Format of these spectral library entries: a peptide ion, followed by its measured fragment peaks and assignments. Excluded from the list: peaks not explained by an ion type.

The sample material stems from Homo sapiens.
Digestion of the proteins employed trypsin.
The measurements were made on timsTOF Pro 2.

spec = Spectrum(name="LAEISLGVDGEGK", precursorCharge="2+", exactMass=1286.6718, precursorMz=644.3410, peaks=[
    (314.170, 147, "b3"),
    (401.199, 30, "int AEIS"),
    (427.260, 80, "b4"),
    (496.274, 65, "b5-18"),
    (505.222, 154, "y5"),
    (514.289, 73, "b5"),
    (543.271, 12, "y11-18^2+"),
    (604.293, 98, "y6"),
    (609.360, 36, "b6-18"),
    (627.376, 18, "b6"),
    (661.310, 637, "y7"),
    (666.383, 24, "b7-18"),
    (774.394, 443, "y8"),
    (843.418, 51, "y9-18"),
    (861.426, 1000, "y9"),
    (974.516, 375, "y10"),
    (1085.540, 33, "y11-18"),
    (1103.553, 323, "y11"),
    (1157.588, 13, "y12-17"),
    (1174.591, 169, "y12")
])
Match probability: 99%

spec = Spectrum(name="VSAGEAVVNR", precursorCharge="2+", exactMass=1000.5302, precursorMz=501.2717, peaks=[
    (487.300, 268, "y4"),
    (558.334, 443, "y5"),
    (687.383, 128, "y6"),
    (744.397, 798, "y7"),
    (815.435, 1000, "y8"),
    (884.453, 66, "y9-18"),
    (902.465, 963, "y9")
])
Match probability: 99%